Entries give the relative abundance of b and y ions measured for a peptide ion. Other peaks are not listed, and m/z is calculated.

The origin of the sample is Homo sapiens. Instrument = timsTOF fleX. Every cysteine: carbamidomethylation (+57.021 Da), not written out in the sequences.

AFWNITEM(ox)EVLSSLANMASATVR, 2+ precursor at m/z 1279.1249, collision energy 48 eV
[
849.425, int 373 y8+
862.409, int 388 b7+
920.462, int 179 y9+
1009.445, int 567 b8+
1033.546, int 970 y10+
1120.578, int 627 y11+
1138.487, int 985 b9+
1237.556, int 1000 b10+
]

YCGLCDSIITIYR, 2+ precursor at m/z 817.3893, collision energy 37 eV
[
865.514, int 613 y7+
969.380, int 855 b8+
980.541, int 1000 y8+
1082.464, int 161 b9+
1140.572, int 774 y9+
1310.677, int 419 y11+
]

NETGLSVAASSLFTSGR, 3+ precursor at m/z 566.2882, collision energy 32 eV
[
701.346, int 469 b7+
767.405, int 383 y7+
854.437, int 469 y8+
925.474, int 914 y9+
930.453, int 321 b10+
996.511, int 1000 y10+
1095.579, int 346 y11+
1182.611, int 876 y12+
]

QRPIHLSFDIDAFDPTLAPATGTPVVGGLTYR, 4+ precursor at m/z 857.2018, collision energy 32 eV
[
927.463, int 1000 b16++
961.547, int 606 y9+
984.005, int 1000 b17++
1019.523, int 833 b18++
1062.594, int 167 y10+
1119.616, int 151 y11+
1154.092, int 773 b21++
1182.603, int 621 b22++
]